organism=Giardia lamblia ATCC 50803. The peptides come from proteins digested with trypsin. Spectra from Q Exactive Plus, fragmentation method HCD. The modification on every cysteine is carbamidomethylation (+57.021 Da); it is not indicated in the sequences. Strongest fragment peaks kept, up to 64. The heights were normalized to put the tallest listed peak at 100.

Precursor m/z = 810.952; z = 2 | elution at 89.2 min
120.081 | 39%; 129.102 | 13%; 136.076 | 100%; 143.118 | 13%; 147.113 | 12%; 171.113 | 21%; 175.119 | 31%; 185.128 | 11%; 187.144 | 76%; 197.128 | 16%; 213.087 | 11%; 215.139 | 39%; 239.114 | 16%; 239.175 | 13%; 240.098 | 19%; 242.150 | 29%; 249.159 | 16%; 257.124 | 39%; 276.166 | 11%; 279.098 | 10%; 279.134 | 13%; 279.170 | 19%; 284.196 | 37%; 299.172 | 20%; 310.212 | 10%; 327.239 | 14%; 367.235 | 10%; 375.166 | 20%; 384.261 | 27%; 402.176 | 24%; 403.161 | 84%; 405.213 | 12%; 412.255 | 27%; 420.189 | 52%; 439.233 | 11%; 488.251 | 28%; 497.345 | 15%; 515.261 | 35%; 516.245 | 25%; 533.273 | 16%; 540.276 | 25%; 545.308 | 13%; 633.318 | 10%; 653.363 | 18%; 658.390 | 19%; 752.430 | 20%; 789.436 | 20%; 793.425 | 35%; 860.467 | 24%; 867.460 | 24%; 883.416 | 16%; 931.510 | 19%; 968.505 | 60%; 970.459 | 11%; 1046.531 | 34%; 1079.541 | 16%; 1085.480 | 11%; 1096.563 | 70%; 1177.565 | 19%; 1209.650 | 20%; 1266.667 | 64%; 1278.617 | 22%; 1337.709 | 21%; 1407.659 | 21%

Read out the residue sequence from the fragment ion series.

The precursor ion (m/z 810.952, charge 2+) has a neutral mass of 1619.889 Da.

y fragments, read from the C-terminus, starting with one water and one proton (19.018):
y1 175.119: +156.101 = R
y3 439.233: +264.114 = a gap that fits T + Y (order open)
y4 540.276: +101.043 = T
y5 653.363: +113.087 = L/I
y6 752.430: +99.067 = V
y7 867.460: +115.030 = D
y8 968.505: +101.045 = T
y9 1096.563: +128.058 = Q
y10 1209.650: +113.087 = L/I
y11 1266.667: +57.017 = G
y12 1337.709: +71.042 = A
What remains between the final y ion and the whole peptide (MH+)? 283.19 = a gap that this step does not resolve

b series, reading in from the N-terminus, initial value a proton (1.007):
b2 171.113: +170.106 = a gap that fits A + V, or G + L/I (order open)
b3 284.196: +113.083 = L/I
b(n) 412.255: +128.059 = a gap that fits Q, or A + G (order open)

Partial sequence: {170.106}LAGLQTDVLT{264.114}R. Leu and Ile weigh the same, so both are written L.

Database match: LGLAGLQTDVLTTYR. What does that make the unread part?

170.106 = LG (calculated 170.106)
264.114 = TY (calculated 264.111)
Calculated mass 1619.888 Da; observed 1619.889 Da.

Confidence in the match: 0.99
Ion assignments:
  136.076 imm Y
  1096.563 y9+
  1266.667 y11+
  968.505 y8+
  284.196 b3+
  175.119 y1+
  242.150 int(GLA)
  384.261 a5+
  412.255 b5+
  540.276 y4+
  867.460 y7+
  1337.709 y12+
  171.113 b2+
  752.430 y6+
  299.172 int(GLQ)
  1209.650 y10+
  653.363 y5+
  1079.541 y9-NH3+
  143.118 a2+
  439.233 y3+